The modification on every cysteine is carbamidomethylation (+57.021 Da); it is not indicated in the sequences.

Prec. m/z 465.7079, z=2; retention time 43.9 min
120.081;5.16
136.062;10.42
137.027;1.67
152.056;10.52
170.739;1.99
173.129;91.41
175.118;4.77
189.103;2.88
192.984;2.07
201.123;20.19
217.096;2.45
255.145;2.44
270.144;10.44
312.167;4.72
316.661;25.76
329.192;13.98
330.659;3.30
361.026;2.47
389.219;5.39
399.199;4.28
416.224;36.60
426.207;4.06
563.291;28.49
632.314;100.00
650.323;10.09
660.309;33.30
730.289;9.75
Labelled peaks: 120.08: F immonium; 173.13: a2; 175.12: y1; 201.12: b2; 255.15: y2-NH3; 270.14: b3-H3PO4; 312.17: y3-NH3; 316.66: y6-H3PO4 2+; 329.19: y3; 399.20: y4-NH3; 416.22: y4; 563.29: y5; 632.31: y6-H3PO4; 730.29: y6
Possible identities:
1. SLS(ph)FSGPR - secure, 99%
Modifications: phosphorylation on S3; Formula: C37H60N11O15P; Error: +0.5 ppm; Matched intensity: 80%; From protein: NHS-like protein 1 (NHSL1, Q5SYE7); Taxon: Homo sapiens; Order not fixed by the main ion series: S1-L2, G6-P7

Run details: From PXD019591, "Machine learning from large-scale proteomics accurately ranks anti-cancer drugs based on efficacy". This sample is of Homo sapiens origin. Proteins were proteolysed with trypsin. Instrument = Q Exactive Plus.